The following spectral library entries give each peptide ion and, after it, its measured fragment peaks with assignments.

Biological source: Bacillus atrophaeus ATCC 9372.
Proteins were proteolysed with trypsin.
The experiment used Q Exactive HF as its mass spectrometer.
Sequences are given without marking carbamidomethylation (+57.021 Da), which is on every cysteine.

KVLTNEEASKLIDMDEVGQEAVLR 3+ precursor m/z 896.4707
197.1642 = 108
199.1790 = 55
216.1327 = 84 SK internal
228.1694 = 67 b2
288.2021 = 143 y2
315.1286 = 62 GQE internal
341.2554 = 56 b3
359.2047 = 115
387.2718 = 78 y3
424.2895 = 61 b4-18
458.3065 = 137 y4
587.3477 = 113 y5
593.3383 = 118
598.3317 = 149 b11-18(2+)
607.3429 = 235 b11(2+)
607.8369 = 106
649.8848 = 83
650.3837 = 92
655.3709 = 55 b12-17(2+)
657.9335 = 55
663.8773 = 129 b12(2+)
689.4308 = 60
699.3386 = 70
715.4021 = 110 y6
721.3922 = 165 b13(2+)
748.9089 = 70
772.4299 = 1000 y7
785.4246 = 103
814.4199 = 66 b7
844.4276 = 99 b15(2+)
845.4044 = 67
856.4634 = 115
871.4985 = 458 y8
872.4900 = 127
885.4604 = 138 b8
890.7992 = 86 precursor-17(3+)
891.1193 = 152
891.4917 = 68
908.9543 = 147 b16(2+)
910.9895 = 57
954.4657 = 73 b9-18
958.4986 = 60 b17(2+)
958.9787 = 104
972.4914 = 212 b9
984.5088 = 150
989.5176 = 110
1000.5366 = 329 y9
1060.0015 = 189
1083.5770 = 68 b10-17
1100.5846 = 217 b10
1101.5726 = 130
1115.5692 = 521 y10
1116.5521 = 216
1123.5360 = 96 y20(2+)
1174.0547 = 133 y21(2+)
1213.6707 = 62 b11
1221.5966 = 56 y22-18(2+)
1230.6317 = 278 y22(2+)
1231.1173 = 346
1246.6128 = 379 y11
1280.1382 = 94 y23(2+)
1361.6359 = 719 y12
1474.7009 = 380 y13
1587.7742 = 185 y14
Probability: 99%

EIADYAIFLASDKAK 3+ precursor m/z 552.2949
117.9907 = 101
120.0806 = 704 imm. F
129.0657 = 146
129.1019 = 390 y1-18
136.0752 = 722 imm. Y
141.0665 = 127
147.1126 = 138 y1
157.1326 = 116
175.1180 = 185
197.1279 = 735
201.1229 = 117 y2-17
215.1388 = 566 a2
233.1643 = 192 IF-28 internal
235.1076 = 147 YA internal
251.1014 = 136 DY-28 internal
255.1457 = 159
256.4242 = 108
261.1598 = 167 IF internal
279.0967 = 154 DY internal
350.1348 = 436 ADY internal
353.1844 = 114
361.1973 = 184
411.1832 = 163 b4-18
421.1699 = 164 ADYA internal
532.3130 = 145 y10(2+)
548.2991 = 173 y5
606.2905 = 111
614.3433 = 146
619.3406 = 525 y6
706.8698 = 141 y13(2+)
732.4189 = 408 y7
799.3941 = 152
879.4868 = 1000 y8
992.5658 = 278 y9
1413.3811 = 114
Probability: 99%